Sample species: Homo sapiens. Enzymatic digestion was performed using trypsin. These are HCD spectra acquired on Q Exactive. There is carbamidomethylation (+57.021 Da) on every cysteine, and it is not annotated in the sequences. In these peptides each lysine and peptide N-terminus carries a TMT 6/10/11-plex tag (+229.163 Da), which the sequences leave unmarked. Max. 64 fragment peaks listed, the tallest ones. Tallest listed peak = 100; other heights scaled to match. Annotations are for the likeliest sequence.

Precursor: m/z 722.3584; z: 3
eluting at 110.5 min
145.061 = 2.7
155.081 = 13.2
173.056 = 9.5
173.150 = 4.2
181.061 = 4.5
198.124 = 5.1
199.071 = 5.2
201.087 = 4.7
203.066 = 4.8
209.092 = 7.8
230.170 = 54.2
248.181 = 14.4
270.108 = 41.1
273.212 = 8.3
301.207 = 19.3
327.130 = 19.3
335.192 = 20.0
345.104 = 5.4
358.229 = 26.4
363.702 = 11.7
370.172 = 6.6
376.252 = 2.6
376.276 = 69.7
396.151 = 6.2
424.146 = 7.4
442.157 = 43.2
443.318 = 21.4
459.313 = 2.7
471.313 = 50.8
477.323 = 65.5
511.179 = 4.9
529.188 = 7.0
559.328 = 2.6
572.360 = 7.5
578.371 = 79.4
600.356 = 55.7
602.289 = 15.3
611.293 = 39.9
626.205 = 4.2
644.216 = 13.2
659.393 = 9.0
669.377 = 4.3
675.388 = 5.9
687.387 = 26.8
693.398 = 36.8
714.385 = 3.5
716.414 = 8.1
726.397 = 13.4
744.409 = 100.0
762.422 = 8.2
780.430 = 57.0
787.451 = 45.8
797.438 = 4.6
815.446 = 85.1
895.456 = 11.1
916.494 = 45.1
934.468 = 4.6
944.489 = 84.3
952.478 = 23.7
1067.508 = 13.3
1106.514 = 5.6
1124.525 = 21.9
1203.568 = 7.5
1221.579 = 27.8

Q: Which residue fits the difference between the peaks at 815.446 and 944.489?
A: For a gap of 129.043, the match is glutamate (E), with residue mass 129.043.

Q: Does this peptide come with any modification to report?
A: No modifications to list.

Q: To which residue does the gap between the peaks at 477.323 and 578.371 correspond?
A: The match is threonine (T): gap 101.048, residue mass 101.048.

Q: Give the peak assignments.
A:
- 376.28: y1
- 477.32: y2
- 578.37: y3
- 693.40: y4
- 780.43: y5
- 895.46: y6
- 952.48: y7
- 1067.51: y8
- 1124.53: y9
- 1221.58: y10
- 611.29: y10²⁺
- 301.21: b1
- 358.23: b2
- 471.31: b3
- 600.36: b4
- 687.39: b5
- 744.41: b6
- 815.45: b7
- 944.49: b8
- 459.31: y2-H2O
- 675.39: y4-H2O
- 762.42: y5-H2O
- 934.47: y7-H2O
- 1106.51: y9-H2O
- 1203.57: y10-H2O
- 602.29: y10-H2O²⁺
- 669.38: b5-H2O
- 726.40: b6-H2O
- 797.44: b7-H2O
- 273.21: a1
- 443.32: a3
- 572.36: a4
- 659.39: a5
- 716.41: a6
- 787.45: a7
- 916.49: a8
- 145.06: SG internal
- 155.08: PG internal
- 173.06: GD internal
- 201.09: AE internal
- 203.07: DS internal
- 270.11: PGD internal
- 327.13: PGDG internal
- 345.10: GDGD internal
- 442.16: PGDGD internal
- 529.19: PGDGDS internal
- 230.17: tag ion

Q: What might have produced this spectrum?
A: AGLESGAEPGDGDSDTTK
Probability correct: 99%

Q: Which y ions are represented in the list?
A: y1, y2, y3, y4, y5, y6, y7, y8, y9 and y10.